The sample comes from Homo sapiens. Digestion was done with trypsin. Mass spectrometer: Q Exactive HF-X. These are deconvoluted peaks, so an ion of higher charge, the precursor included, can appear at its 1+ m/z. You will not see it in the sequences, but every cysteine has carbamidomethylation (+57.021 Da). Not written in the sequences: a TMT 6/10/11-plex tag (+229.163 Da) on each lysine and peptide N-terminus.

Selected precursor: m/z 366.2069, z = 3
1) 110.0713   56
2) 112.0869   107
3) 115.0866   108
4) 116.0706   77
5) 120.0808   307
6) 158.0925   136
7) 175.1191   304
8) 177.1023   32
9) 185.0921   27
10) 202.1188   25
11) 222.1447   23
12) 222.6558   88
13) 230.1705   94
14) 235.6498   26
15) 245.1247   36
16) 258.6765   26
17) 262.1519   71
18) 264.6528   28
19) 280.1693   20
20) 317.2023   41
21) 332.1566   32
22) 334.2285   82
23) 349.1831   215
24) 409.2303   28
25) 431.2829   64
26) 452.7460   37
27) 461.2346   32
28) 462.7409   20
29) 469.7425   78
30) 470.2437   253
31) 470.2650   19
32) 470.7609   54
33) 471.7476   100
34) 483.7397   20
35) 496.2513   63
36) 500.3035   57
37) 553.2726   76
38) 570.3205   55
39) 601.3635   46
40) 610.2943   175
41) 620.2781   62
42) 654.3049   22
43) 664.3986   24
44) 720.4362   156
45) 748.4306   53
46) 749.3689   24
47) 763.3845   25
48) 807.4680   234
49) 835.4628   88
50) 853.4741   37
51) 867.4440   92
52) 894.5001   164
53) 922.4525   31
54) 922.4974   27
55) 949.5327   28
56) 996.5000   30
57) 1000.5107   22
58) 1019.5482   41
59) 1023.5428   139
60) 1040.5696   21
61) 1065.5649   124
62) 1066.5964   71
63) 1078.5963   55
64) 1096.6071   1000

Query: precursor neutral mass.
1095.599 Da, calculated as (m/z − 1.00728) × 3.

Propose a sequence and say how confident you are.
1) SRQFSSR: 95%

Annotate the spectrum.
immonium R-NH3 at 112.0869 | immonium F at 120.0808 | y1-NH3 at 158.0925 | y1 at 175.1191 | whole tag at 230.1705 | y2-NH3 at 245.1247 | y2 at 262.1519 | b1 at 317.2023 | y3-NH3 at 332.1566 | y3 at 349.1831 | b5-H2O 2+ at 409.2303 | b6-H2O 2+ at 452.7460 | y4 at 496.2513 | b3 at 601.3635 | a4 at 720.4362 | b4 at 748.4306 | y6-NH3 at 763.3845 | a5 at 807.4680 | b5 at 835.4628 | a6 at 894.5001 | b6 at 922.4974 | precursor at 1096.6071

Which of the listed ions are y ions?
y1, y2, y3 and y4.

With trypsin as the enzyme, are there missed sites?
No cut occurred after R2, so the count is 1.

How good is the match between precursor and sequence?
The theoretical m/z is 366.2069, which gives an error of +0.1 ppm.

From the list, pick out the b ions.
b1, b3, b4, b5 and b6.